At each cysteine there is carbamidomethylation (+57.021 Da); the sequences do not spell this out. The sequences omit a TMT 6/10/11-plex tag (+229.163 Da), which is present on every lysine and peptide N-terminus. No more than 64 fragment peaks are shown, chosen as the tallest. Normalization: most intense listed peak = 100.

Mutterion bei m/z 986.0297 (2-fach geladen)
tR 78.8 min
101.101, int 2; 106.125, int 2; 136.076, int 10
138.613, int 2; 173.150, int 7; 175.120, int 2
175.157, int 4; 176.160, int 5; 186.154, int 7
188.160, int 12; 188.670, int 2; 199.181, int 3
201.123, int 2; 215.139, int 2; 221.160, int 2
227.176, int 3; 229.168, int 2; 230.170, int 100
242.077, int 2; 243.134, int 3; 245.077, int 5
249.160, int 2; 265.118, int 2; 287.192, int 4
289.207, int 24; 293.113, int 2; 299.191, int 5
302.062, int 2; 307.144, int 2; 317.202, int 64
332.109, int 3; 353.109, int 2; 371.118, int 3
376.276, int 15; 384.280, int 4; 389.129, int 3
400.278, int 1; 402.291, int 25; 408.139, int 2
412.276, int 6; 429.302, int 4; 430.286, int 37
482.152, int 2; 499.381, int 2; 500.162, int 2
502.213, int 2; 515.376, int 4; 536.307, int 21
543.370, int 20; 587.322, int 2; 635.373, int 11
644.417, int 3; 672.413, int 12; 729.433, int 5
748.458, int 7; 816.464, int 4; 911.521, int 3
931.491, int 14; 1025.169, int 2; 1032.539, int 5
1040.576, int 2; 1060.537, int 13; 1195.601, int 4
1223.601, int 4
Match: SILEGSDEYLVCK
Assignment confidence: 99%
Modifications: only the fixed ones | Matched intensity: 82% | Backbone bonds with an ion: 12 of 12 | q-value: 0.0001 | Order not shown by the fragments: none
Assignments: 136.076 (imm(Y)), 199.181 (internal IL-CO), 215.139 (internal LE-CO), 227.176 (internal IL), 230.170 (tag ion), 243.134 (internal LE), 245.077 (internal DE), 265.118 (internal EY-CO), 289.207 (a1), 293.113 (internal EY), 317.202 (b1), 332.109 (internal SDE), 376.276 (y1), 389.129 (internal EGSD), 402.291 (a2), 408.139 (internal DEY), 412.276 (b2-H2O), 430.286 (b2), 515.376 (a3), 536.307 (y2), 543.370 (b3), 635.373 (y3), 644.417 (a4), 672.413 (b4), 729.433 (b5), 748.458 (y4), 816.464 (b6), 911.521 (y5), 931.491 (b7), 1032.539 (a8), 1060.537 (b8), 1195.601 (a9), 1223.601 (b9)

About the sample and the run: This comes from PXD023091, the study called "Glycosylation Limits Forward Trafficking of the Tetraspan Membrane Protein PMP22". The sample was sourced from Homo sapiens. Recorded for this sample: strain: HEK293; material: cell lysate; treatment: anti-myc co-immunoprecipitation (PMP22 bait); extract: anti-myc immunoprecipitate; method: TMT 6-plex, MudPIT LC-MS/MS. For digestion, trypsin was used. For these spectra the fragmentation method was HCD.